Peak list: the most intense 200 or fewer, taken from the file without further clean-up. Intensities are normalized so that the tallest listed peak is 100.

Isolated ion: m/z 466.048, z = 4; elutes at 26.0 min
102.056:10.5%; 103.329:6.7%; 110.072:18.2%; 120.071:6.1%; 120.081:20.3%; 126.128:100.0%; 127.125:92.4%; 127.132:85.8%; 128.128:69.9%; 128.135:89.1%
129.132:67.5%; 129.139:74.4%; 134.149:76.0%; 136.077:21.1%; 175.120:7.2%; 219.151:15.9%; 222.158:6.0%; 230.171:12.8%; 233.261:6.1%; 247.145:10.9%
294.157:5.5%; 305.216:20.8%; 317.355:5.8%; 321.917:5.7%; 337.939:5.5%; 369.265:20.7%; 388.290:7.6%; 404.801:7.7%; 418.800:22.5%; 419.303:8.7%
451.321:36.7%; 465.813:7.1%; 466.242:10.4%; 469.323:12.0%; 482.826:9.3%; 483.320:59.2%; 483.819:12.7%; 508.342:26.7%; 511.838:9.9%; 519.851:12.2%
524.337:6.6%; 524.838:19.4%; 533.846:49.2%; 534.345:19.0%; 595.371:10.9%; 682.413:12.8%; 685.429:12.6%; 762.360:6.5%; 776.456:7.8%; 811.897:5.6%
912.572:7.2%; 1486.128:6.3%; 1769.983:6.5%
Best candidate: [+304.2071]-K[+304.2071]VETISSGK[+304.2071] - 99%
Calculated monoisotopic mass: 1860.1502 Da
Matched intensity: 77%
Bond coverage: 8 of 8
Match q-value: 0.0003
Protein: G protein-regulated inducer of neurite outgrowth 1 (Gprin1, Q3UNH4)
Organism: Mus musculus
Neutral mass: 1860.163 Da
Stretches of unproven order: none
Fragment annotation: immonium E at 102.056, tag reporter at 126.128, tag reporter at 127.125, tag reporter at 127.132, tag reporter at 128.128, tag reporter at 128.135, tag reporter at 129.132, tag reporter at 129.139, tag reporter at 134.149, tag ion at 305.216, b1(2+) at 369.265, b2(2+) at 418.800, b2(2+) 13C at 419.303, y1 at 451.321, b3(2+) at 483.320, b3(2+) 13C at 483.819, y2 at 508.342, b4-H2O(2+) at 524.838, b4(2+) at 533.846, b4(2+) 13C at 534.345, y3 at 595.371, y4 at 682.413

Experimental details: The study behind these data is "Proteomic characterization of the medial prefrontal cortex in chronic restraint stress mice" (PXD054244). The sample was prepared from Mus musculus. Conditions of this sample: material: medial prefrontal cortex. Proteolysis: trypsin. Acquired on Orbitrap Fusion Lumos.